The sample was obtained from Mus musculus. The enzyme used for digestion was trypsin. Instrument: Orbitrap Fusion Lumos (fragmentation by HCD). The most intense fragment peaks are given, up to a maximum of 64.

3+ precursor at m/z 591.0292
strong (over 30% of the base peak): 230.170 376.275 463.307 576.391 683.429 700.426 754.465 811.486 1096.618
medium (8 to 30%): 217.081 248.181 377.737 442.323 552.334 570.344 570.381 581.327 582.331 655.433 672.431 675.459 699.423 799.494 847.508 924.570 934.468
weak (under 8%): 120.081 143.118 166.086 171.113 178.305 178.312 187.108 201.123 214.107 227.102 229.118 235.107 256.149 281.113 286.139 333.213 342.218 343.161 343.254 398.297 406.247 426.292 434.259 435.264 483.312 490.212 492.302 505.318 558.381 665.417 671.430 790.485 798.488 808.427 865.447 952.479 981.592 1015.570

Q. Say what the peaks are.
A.
ion	m/z
y1 +K(tmt)	376.28
y2 +S	463.31
y3 +L	576.39
y4 +V	675.46
y5 +D	790.49
y6 +G	847.51
b2 +(tmt)-PV	426.29
b3 +G	483.31
b4 +S	570.34
b5 +L	683.43
b6 +A	754.47
b7 +G	811.49
b8 +I	924.57
b9 +G	981.59
b10 +D	1096.62
y3-H2O	558.38
b4-H2O	552.33
b5-H2O	665.42
a2	398.30
a5	655.43
int(GI-CO)	143.12
int(GI)	171.11
int(SL)	201.12
int(IGD)	286.14
int(GIGD)	343.16
intact tag	230.17

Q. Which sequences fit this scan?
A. (tmt)-PVGSLAGIGDVLSK(tmt)
Confidence in the match: confident, 99%

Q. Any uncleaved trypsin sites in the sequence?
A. None.

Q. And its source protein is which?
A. Barrier-to-autointegration factor (Banf1, O54962), residues 19 to 32.

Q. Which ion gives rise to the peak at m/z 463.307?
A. mz=463.307; ion=y2; description=the last 2 residues (SK), charge 1+